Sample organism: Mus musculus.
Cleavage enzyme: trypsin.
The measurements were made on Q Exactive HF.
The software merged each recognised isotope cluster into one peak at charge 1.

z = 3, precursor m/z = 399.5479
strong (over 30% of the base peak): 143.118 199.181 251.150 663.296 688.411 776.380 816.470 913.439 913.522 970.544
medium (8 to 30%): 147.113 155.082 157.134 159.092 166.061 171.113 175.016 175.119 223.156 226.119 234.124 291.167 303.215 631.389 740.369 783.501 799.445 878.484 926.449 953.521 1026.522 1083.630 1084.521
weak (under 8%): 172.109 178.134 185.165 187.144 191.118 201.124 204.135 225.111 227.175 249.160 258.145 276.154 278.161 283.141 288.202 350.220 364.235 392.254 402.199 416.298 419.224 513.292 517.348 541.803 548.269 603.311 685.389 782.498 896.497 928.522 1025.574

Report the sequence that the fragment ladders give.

Precursor m/z 399.5479, charge 3+, neutral mass 1195.622 Da.

y-ion series, C-terminus onward, starting at 19.018 (water plus a proton):
y1 147.113: +128.095 = K
y2 204.135: +57.022 = G
y3 291.167: +87.032 = S
y4 419.224: +128.057 = Q
y5 548.269: +129.045 = E
y6 663.296: +115.027 = D
y7 776.380: +113.084 = L/I
y8 913.439: +137.059 = H
y9 1026.522: +113.083 = L/I
Subtracting the last y ion from MH+: 170.11 = possibly A + V, or G + L/I

So far the sequence reads <gap 170.11>LHLDEQSGK, with masses in place of the unread parts. L stands for leucine or isoleucine, which have the same mass.

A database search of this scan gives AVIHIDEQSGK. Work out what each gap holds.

AV weighs 170.106, for the gap of 170.11.
Its calculated mass is 1195.620 Da, and the precursor gives 1195.622.

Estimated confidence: 99%
Ions assigned:
| m/z | ion |
|---|---|
| 913.439 | y8 |
| 776.380 | y7 |
| 143.118 | a2 |
| 663.296 | y6 |
| 1026.522 | y9 |
| 147.113 | y1 |
| 171.113 | b2 |
| 291.167 | y3 |
| 548.269 | y5 |
| 364.235 | int(IHI) |
| 350.220 | int(VIH) |
| 204.135 | y2 |
| 402.199 | y4-NH3 |
| 419.224 | y4 |